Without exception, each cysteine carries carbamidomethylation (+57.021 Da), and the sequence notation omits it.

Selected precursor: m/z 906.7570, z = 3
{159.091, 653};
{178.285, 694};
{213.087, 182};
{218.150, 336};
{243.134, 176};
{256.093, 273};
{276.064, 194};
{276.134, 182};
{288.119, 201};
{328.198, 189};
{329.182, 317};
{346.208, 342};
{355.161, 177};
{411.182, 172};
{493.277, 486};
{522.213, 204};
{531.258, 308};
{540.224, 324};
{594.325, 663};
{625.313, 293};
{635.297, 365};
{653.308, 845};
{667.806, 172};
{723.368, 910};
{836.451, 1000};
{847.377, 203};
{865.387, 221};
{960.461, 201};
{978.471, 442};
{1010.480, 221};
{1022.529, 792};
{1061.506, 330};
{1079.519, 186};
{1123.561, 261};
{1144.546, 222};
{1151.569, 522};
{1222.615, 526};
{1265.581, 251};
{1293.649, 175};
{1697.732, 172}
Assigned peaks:
m/z 218.150: y2
m/z 346.208: y3
m/z 493.277: y4
m/z 594.325: y5
m/z 723.368: y6
m/z 836.451: y7
m/z 1022.529: y8
m/z 1151.569: y9
m/z 1222.615: y10
m/z 1293.649: y11
m/z 243.134: b2
m/z 540.224: b4
m/z 653.308: b5
m/z 865.387: b7
m/z 978.471: b8
m/z 1079.519: b9
m/z 1265.581: b11
m/z 328.198: y3-H2O
m/z 329.182: y3-NH3
m/z 522.213: b4-H2O
m/z 635.297: b5-H2O
m/z 847.377: b7-H2O
m/z 960.461: b8-H2O
m/z 1061.506: b9-H2O
m/z 531.258: b9-H2O 2+
m/z 625.313: a5
m/z 213.087: internal PD
m/z 276.064: internal DC
m/z 276.134: internal FQ
m/z 288.119: internal TAD
m/z 411.182: internal LCH
m/z 159.091: W immonium
Matches:
- ELCHLPDLTADCAAEWLETFQAK (0.99)
PTMs: only the fixed ones; Molecular formula: C119H180N30O39S2; Monoisotopic mass: 2717.2465 Da; Backbone bonds with an ion: 17 of 22; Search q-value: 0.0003; Source protein: Chromosome partition protein MukB (mukB, P22523); Position in protein: 428-450; Organism: Escherichia coli

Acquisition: Species of origin: Escherichia coli. Recorded for this sample: run type: fraction series; strain: K12; material: affinity pull-down eluate from cell lysate; genotype: SPA-tagged nusG; treatment: anti-FLAG pull-down, bait NusG; extract: sulfo-SDA crosslinked tryptic peptides, peptide size exclusion fraction; fraction: SEC fraction 07. Cleaved with trypsin. For these measurements the instrument was Orbitrap Fusion Lumos.